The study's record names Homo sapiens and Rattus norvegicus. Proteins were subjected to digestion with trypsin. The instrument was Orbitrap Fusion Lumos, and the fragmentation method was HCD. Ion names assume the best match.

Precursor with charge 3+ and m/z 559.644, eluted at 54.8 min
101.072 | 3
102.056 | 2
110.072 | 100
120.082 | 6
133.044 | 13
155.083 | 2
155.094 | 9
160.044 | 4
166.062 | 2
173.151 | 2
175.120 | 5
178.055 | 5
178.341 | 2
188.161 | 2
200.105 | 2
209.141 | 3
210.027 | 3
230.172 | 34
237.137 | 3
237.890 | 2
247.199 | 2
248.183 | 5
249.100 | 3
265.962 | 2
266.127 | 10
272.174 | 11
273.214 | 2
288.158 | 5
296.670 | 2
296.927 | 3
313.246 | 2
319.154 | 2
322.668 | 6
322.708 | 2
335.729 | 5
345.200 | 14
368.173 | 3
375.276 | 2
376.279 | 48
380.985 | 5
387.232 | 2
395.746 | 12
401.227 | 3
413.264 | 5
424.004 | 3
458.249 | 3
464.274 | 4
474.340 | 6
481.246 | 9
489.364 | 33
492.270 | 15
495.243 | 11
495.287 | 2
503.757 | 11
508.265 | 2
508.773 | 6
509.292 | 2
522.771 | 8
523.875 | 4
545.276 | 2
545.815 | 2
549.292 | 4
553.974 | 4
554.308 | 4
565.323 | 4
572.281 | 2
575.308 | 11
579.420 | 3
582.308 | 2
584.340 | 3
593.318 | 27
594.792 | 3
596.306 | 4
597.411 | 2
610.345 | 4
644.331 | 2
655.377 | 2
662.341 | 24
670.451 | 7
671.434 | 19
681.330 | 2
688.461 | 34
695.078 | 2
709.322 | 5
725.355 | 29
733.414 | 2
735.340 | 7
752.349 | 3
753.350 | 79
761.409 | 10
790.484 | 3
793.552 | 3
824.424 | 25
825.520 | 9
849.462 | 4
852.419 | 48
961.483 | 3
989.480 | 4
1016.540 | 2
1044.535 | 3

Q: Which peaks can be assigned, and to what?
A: 376.279 y_1; 489.364 y_2; 688.461 y_4; 825.520 y_5; 413.264 y_5^2; 345.200 b_1; 492.270 b_2; 593.318 b_3; 753.350 b_4; 852.419 b_5; 989.480 b_6; 495.243 b_6^2; 594.792 b_8^2; 670.451 y_4-18; 671.434 y_4-17; 575.308 b_3-18; 735.340 b_4-18; 464.274 a_2; 565.323 a_3; 725.355 a_4; 824.424 a_5; 961.483 a_6; 553.974 parent-17^3; 200.105 int. QA; 209.141 int. VH-28; 237.137 int. VH; 266.127 int. HQ; 101.072 Imm-Q; 110.072 Imm-H; 120.082 Imm-F; 133.044 Imm-C(cam); 230.172 cleaved tag; 554.308 parent-17^3+i

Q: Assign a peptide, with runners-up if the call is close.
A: [TMT6plex]-DFTC[Carbamidomethyl]VHQALK[TMT6plex]
Certainty: firm

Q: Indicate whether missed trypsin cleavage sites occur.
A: It has none.

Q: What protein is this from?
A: Plasma protease C1 inhibitor (SERPING1, P05155, Homo sapiens), residues 202 to 211.

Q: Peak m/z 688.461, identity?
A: The peak at m/z 688.461 is the ion y_4, which here means the last 4 residues (QALK), charge 1+.

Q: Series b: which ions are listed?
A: b1, b2, b3, b4, b5, b6 and b8.